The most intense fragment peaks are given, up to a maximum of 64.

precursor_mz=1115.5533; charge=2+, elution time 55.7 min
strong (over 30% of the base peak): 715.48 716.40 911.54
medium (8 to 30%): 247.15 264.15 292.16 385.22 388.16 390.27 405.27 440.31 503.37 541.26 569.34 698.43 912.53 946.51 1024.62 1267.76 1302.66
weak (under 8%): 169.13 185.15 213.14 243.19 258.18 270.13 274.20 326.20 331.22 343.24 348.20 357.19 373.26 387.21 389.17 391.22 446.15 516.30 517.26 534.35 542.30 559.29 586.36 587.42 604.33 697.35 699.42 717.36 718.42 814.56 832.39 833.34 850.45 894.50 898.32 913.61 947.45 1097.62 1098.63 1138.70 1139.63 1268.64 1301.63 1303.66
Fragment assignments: 715.48 -> y6, 911.54 -> y8, 716.40 -> y6 13C, 912.53 -> y8 13C, 503.37 -> y4, 264.15 -> a2, 390.27 -> y3, 946.51 -> b8-NH3, 292.16 -> b2, 405.27 -> b3, 698.43 -> y6-NH3, 1267.76 -> y11, 388.16 -> b3-NH3, 1024.62 -> y9, 1302.66 -> b11-NH3, 697.35 -> y6-H2O, 274.20 -> b2-H2O, 517.26 -> b4-NH3, 814.56 -> y7, 833.34 -> b7-NH3, 516.30 -> b4-H2O, 373.26 -> y3-NH3, 391.22 -> y3 13C, 850.45 -> b7, 894.50 -> y8-NH3, 1268.64 -> y11 13C, 1138.70 -> y10, 258.18 -> y2-H2O, 1303.66 -> b11-NH3 13C, 534.35 -> b4, 387.21 -> b3-H2O, 1301.63 -> b11-H2O, 832.39 -> b7-H2O, 947.45 -> b8-NH3 13C, 699.42 -> y6-NH3 13C, 604.33 -> b5-NH3
Ranked matches:
1. QYIESDNIENLPVPDINEK | firm, 99%
Modifications: none
Calculated monoisotopic mass: 2229.0801 Da
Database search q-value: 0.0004
Protein: Dynein heavy chain, putative (Tb03.27F10.490, Q57WX6)
Protein positions: 3920-3938
Species: Trypanosoma brucei
Stretches of unproven order: Q1-Y2, S5-N7, P14-D15, N17-K19

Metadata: The sample was obtained from Trypanosoma brucei. Conditions of this sample: strain: procyclic form 29-13; material: mitochondrial extract; extract: streptavidin pulldown of biotinylated proteins; genotype: parental (no TurboID). The digestion used trypsin. MS2 spectra: HCD, acquired on Orbitrap Fusion Lumos. MS2 resolution: low (0.5 m/z tolerance).